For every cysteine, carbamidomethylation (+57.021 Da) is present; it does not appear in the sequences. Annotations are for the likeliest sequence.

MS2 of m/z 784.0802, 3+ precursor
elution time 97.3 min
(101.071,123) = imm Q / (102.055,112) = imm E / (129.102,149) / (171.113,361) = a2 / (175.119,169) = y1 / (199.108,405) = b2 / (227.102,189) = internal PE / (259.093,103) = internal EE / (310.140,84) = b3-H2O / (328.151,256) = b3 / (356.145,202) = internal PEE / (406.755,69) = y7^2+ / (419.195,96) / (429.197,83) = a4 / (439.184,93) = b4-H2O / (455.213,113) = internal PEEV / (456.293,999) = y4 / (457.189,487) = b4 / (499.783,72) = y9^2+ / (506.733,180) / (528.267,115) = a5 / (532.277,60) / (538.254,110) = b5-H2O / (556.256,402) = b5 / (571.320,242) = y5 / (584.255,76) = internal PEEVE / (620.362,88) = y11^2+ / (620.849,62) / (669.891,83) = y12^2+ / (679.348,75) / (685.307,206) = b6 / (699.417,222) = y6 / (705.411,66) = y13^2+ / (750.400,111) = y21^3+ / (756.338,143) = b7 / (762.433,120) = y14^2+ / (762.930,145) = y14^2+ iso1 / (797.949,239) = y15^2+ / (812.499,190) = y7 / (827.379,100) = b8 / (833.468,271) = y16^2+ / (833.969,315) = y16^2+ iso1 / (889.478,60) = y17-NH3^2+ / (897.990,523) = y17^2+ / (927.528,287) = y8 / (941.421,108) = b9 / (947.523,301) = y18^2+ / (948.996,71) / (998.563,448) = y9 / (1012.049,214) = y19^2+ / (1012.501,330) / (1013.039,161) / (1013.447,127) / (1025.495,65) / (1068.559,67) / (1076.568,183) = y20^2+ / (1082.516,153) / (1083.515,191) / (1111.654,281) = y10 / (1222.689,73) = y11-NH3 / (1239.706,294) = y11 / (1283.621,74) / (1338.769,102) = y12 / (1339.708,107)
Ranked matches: {"TPEEVEAANAVQLADLKDPIAR": "99%"}
Elemental formula: C101H168N28O36 | Monoisotopic mass: 2349.2176 Da | Explained intensity: 84% | Bonds covered: 19 of 21 | Observed mass: 2349.219 Da | Stretches of unproven order: P19-A21

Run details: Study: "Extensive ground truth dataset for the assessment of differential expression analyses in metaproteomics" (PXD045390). Proteins were cut into peptides with trypsin. MS instrument: Orbitrap Exploris 480 | fragmentation: HCD.